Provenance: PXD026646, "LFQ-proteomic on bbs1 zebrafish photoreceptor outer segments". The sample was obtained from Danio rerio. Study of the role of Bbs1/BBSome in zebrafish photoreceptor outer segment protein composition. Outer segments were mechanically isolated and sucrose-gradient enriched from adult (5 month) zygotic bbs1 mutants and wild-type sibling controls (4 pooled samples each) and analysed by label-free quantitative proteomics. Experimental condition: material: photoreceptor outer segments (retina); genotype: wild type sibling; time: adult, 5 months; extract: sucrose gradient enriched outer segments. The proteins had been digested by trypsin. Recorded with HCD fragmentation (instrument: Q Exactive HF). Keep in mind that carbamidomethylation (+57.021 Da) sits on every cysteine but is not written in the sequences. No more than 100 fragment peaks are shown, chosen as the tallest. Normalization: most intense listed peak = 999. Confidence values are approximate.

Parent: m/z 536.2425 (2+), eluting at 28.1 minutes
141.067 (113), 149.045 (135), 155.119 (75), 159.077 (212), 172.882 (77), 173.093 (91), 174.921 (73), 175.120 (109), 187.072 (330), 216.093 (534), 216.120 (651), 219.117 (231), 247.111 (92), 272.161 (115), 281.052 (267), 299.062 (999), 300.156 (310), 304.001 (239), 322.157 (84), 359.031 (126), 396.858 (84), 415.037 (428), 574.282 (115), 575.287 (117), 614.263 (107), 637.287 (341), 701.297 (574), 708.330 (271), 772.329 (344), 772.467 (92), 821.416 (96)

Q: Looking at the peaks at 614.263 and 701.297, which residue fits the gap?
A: The residue matching the gap of 87.034 is serine (S), residue mass 87.032.

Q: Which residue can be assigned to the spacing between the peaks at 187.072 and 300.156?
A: The match is leucine or isoleucine (L/I): gap 113.084, residue mass 113.084.

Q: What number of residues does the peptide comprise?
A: Number of residues: 9.

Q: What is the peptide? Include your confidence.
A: GELASYEM[Oxidation]R (high, 99%)

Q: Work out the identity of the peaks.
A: 159.077 a2; 175.120 y1; 187.072 b2; 272.161 a3; 300.156 b3; 322.157 y2; 614.263 y4; 701.297 y5; 708.330 y6-CH4SO; 772.329 y6; 821.416 y7-CH4SO

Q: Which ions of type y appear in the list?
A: y1, y2, y4, y5 and y6.

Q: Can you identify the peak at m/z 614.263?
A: Identity of m/z 614.263: y4 - the last 4 residues (YEMR), charge 1+.

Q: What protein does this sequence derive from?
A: Isocitrate dehydrogenase [NAD] subunit, mitochondrial (idh3b, A0A2R8QPC9), residues 124 to 132.

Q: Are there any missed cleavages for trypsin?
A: No missed sites.